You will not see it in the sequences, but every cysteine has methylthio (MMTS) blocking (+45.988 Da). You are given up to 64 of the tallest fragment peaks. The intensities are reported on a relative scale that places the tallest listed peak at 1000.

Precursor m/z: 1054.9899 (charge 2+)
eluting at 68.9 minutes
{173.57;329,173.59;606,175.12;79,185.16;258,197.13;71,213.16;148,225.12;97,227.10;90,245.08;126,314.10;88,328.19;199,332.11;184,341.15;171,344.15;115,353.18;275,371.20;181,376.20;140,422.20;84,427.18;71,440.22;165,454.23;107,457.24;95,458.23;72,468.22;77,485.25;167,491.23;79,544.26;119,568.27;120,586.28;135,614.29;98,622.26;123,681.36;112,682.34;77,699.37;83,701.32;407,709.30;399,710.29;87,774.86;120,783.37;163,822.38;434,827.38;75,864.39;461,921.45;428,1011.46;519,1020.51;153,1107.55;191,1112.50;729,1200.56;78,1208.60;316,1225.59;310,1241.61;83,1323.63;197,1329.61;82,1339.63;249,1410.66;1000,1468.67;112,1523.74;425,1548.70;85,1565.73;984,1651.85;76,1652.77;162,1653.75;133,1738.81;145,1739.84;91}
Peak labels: y1 (175.12), y4 (485.25), y5 (614.29), y6 (701.32), y7 (864.39), y8 (1011.46), y9 (1112.50), y10 (1225.59), y11 (1339.63), y12 (1468.67), y13 (1565.73), y13^2+ (783.37), y14 (1652.77), b2 (213.16), b3 (328.19), b5 (544.26), y4-NH3 (468.22), y13-NH3 (1548.70), y13-NH3^2+ (774.86), a2 (185.16), int(PE) (227.10), int(DE) (245.08), int(DES-H2O) (314.10), int(DES) (332.11), int(PEN) (341.15), int(PENL) (454.23)
Peptide: LVDESPENLTFYSENVD[Dehydrated]R (prob. 85%)
PTMs: dehydration on D17
Formula: C92H137N23O34
Share of listed intensity explained: 46%
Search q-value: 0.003
Protein's organism: Mus musculus
Residues the ladder does not order: L1-V2, N15-D17

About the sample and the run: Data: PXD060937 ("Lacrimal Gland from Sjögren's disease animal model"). The biological material was derived from Mus musculus. Recorded for this sample: material: lacrimal gland; strain: BALB/c; health: healthy control; time: 38 weeks of age; extract: urea lysate, S-Trap tryptic digest. The protein sample was treated with trypsin for digestion. Fragment spectra were generated by HCD and measured on Orbitrap Fusion ETD.